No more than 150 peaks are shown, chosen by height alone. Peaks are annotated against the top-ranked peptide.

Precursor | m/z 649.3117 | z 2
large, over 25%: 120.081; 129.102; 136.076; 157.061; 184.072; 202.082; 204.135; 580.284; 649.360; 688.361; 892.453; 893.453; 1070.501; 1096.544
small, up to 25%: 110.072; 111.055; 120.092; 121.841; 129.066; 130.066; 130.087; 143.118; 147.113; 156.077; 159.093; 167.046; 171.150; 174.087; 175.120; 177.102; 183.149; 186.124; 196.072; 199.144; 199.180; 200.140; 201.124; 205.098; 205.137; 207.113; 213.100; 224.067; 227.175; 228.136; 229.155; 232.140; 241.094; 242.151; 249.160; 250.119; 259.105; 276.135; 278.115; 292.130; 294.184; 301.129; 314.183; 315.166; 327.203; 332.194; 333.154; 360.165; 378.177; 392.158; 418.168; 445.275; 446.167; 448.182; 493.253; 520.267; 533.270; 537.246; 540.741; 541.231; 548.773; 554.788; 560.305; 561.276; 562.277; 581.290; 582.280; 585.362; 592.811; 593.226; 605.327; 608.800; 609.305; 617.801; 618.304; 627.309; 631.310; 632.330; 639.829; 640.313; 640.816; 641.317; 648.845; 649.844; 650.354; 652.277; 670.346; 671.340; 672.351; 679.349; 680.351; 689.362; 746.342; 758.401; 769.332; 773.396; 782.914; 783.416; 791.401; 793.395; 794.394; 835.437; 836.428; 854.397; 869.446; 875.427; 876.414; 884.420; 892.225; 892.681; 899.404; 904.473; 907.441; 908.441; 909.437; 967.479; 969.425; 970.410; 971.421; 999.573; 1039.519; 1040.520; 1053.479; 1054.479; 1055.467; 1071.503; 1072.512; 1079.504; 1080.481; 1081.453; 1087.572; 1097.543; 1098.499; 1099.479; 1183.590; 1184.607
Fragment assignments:
imm(F): 120.081
y1-H2O: 129.102
y1-NH3: 130.087
y1: 147.113
a2: 174.087
int GF-CO: 177.102
b2-H2O: 184.072
y2-H2O: 186.124
b2: 202.082
y2: 204.135
int GF: 205.098
y2 M+1: 205.137
b3-H2O: 241.094
int LQ: 242.151
b3: 259.105
int FQ: 276.135
int SGF: 292.130
y3-H2O: 314.183
y3-NH3: 315.166
y3: 332.194
int GFQ: 333.154
y4: 445.275
int GFQD: 448.182
y9(2+): 520.267
y10(2+): 548.773
y5: 560.305
precursor-H2O(2+): 640.313
precursor-H2O(2+) M+1: 640.816
precursor-H2O(2+) M+2: 641.317
y6-H2O: 670.346
y6-NH3: 671.340
y6: 688.361
y6 M+1: 689.362
y7: 835.437
y8-NH3: 875.427
y8: 892.453
y8 M+1: 893.453
y9: 1039.519
y9 M+1: 1040.520
y10-NH3: 1079.504
y10: 1096.544
y10 M+1: 1097.543
y11: 1183.590
Peptide call: (+57.02)-GSGFGFQDLQGK
How sure: 65%
Not ruled out: nothing close
Precursor neutral mass: 1296.609 Da

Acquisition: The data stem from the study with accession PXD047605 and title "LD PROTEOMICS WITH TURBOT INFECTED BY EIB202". The sample originates from Scophthalmus maximus. Sample conditions: material: liver lipid droplets; time: 48 hours post-injection; treatment: PBS injection (control). The enzyme used for digestion was trypsin. Instrument used: Q Exactive HF. Fragmentation used: HCD.